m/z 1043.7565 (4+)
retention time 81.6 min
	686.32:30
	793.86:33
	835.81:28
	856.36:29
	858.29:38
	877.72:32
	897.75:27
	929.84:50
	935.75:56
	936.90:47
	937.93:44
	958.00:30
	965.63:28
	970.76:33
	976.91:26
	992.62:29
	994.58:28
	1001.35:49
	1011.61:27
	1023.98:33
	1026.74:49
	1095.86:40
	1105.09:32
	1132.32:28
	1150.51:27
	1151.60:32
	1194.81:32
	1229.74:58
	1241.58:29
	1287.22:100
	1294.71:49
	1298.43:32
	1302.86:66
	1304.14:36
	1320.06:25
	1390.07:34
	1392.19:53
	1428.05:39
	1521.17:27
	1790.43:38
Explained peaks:
1302.86,y10
1151.60,y19^2
1229.74,y21^2 +GV
992.62,b17^2
1392.19,b24^2
Ranked matches: {"N(deam)TVHDQEHIMEHLEGVINKPEAEMSPQELQLHYFK": 0.20, "NTVHDQEHIMEHLEGVINKPEAEMSPQELQLHYFK via the M+1 peak": 0.15, "NTVHDQ(deam)EHIMEHLEGVINKPEAEMSPQELQLHYFK": 0.10, "NTVHDQEHIMEHLEGVIN(deam)KPEAEMSPQELQLHYFK": 0.05}

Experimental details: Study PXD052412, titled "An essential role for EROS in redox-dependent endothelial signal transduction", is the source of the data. The sample was taken from Homo sapiens. Protease for the digest: trypsin. The peptide ions were fragmented by CID; the mass spectrometer was LTQ Orbitrap Elite. The fragment scans are low resolution (about ±0.5 m/z).